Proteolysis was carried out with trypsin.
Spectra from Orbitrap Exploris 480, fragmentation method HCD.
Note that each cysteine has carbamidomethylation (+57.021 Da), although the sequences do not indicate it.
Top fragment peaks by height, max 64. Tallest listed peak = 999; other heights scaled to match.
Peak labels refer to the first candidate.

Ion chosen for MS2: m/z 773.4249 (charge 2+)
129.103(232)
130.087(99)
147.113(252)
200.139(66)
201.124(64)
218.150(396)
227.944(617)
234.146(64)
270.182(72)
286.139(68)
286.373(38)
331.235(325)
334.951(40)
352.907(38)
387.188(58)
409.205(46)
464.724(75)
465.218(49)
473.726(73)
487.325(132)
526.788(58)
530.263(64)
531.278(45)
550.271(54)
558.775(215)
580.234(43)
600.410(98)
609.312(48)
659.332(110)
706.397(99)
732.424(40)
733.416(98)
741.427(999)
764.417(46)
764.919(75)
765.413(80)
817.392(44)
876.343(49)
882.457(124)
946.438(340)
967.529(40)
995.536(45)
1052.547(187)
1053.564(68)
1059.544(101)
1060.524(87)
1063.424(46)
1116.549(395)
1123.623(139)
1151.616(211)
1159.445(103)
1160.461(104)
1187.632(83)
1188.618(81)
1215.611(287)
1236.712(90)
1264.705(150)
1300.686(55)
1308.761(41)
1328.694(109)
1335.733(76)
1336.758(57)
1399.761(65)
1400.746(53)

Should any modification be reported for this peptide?
Yes, namely oxidation on M3.

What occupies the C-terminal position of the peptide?
It is lysine (K).

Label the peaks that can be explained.
129.10 → y1-H2O
130.09 → y1-NH3
147.11 → y1
200.14 → y2-H2O
201.12 → y2-NH3
218.15 → y2
270.18 → int(IGV)
331.24 → y3
409.21 → b7^2
464.72 → b8-H2O^2
465.22 → b8-NH3^2
473.73 → b8^2
487.33 → y5
530.26 → b9^2
531.28 → b4
550.27 → b10-NH3^2
558.78 → b10^2
600.41 → y6
659.33 → b5
741.43 → prec-CH4SO^2
764.42 → prec-H2O^2
764.92 → prec-NH3^2
817.39 → b7
946.44 → b8
1052.55 → b10-CH4SO
1059.54 → b9
1116.55 → b10
1151.62 → b11-CH4SO
1215.61 → b11
1264.71 → b12-CH4SO
1328.69 → b12
1335.73 → b13-CH4SO
1399.76 → b13

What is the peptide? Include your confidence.
1. RNM[+15.9949]LQGTEIGVLAK (0.99)

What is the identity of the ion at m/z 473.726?
Peak at m/z 473.726, assigned b8^2: the first 8 residues (RNMLQGTE), charge 2+.

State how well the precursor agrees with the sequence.
The error is +0.5 ppm relative to the theoretical m/z of 773.4245.

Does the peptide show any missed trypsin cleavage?
It contains 1, located after R1.

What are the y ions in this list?
y1, y2, y3, y5 and y6.